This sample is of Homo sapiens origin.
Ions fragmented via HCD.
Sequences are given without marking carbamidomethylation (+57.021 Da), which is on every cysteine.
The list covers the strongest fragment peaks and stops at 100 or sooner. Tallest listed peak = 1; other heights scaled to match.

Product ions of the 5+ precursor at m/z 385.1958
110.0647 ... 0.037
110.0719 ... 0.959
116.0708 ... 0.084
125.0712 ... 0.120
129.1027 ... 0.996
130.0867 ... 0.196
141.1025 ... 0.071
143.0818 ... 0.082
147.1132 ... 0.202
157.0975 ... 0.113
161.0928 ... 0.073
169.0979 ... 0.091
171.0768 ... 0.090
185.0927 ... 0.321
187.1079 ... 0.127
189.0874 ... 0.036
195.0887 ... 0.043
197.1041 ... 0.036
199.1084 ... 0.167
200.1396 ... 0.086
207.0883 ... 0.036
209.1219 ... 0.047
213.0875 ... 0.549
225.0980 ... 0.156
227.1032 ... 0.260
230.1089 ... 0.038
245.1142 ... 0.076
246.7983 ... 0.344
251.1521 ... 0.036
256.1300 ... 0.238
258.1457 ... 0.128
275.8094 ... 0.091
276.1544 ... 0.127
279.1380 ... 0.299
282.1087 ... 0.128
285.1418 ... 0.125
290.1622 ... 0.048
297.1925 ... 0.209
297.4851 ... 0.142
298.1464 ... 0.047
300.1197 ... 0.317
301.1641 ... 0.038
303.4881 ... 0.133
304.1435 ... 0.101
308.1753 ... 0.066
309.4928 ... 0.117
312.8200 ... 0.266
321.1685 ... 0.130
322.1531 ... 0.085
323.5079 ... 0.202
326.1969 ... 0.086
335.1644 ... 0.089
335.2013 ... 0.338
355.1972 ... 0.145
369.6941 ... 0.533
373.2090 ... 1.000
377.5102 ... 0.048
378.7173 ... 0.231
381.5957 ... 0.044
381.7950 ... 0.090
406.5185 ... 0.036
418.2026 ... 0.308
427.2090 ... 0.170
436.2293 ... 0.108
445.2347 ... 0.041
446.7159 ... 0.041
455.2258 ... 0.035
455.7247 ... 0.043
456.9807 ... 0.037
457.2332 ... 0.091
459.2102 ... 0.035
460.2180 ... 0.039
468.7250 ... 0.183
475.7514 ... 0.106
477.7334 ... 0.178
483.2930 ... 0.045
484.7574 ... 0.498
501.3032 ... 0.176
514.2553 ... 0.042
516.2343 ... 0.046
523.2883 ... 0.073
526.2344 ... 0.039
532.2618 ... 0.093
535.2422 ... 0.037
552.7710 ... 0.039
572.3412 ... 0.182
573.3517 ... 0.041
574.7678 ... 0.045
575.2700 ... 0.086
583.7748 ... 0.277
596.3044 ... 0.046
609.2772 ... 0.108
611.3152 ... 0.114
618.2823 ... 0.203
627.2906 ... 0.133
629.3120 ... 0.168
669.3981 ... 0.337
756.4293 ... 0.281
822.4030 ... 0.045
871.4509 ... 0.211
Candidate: PSHHGLHSTPDSPAKPEK, 99%
Mods: none
Elemental formula: C83H128N26O27
Calculated mass: 1920.9442 Da
Bond coverage: 16 of 17
Observed mass: 1920.943 Da
Residues the ladder does not order: P1-S2
Labelled peaks:
* 373.21 = y3
* 129.10 = y1-H2O
* 110.07 = Imm-H
* 213.09 = internal-PD
* 484.76 = y9++
* 335.20 = y6++
* 669.40 = y6
* 185.09 = b2
* 300.12 = internal-PDS
* 418.20 = b8-H2O++
* 756.43 = y7
* 583.77 = b11++
* 227.10 = internal-PE
* 256.13 = b7+++
* 378.72 = y7++
* 871.45 = y8
* 297.19 = internal-PAK
* 618.28 = b12-H2O++
* 147.11 = y1
* 323.51 = y9+++
* 130.09 = y1-NH3
* 468.73 = b9-H2O++
* 572.34 = y5
* 477.73 = b9++
* 501.30 = y4
* 427.21 = b8++
* 629.31 = b6
* 199.11 = internal-TP
* 225.10 = internal-SH
* 355.20 = y3-H2O
* 627.29 = b12++
* 282.11 = internal-PDS-H2O
* 258.15 = y2-H2O
* 276.15 = y2
* 187.11 = y3++
* 285.14 = b8+++
* 611.32 = b6-H2O
* 157.10 = a2
* 436.23 = y8++
* 475.75 = y9-H2O++
* 304.14 = b3-H2O
* 169.10 = internal-PA
* 171.08 = internal-ST-H2O
* 381.80 = precursor-NH3^5
* 200.14 = internal-AK
* 326.20 = y6-H2O++
* 322.15 = b3
* 161.09 = internal-ST-CO
* 523.29 = internal-PAKPE
* 141.10 = internal-PA-CO
* 308.18 = internal-HGL
* 516.23 = b5
* 596.30 = internal-PDSPAK
* 483.29 = y4-H2O
* 574.77 = b11-H2O++
* 381.60 = precursor-H2O^5
* 195.09 = internal-HG
* 445.23 = internal-HHGL
* 230.11 = b4++
* 189.09 = internal-ST
* 207.09 = internal-SH-H2O
* 197.10 = internal-SH-CO
* 251.15 = y4++
* 459.21 = b4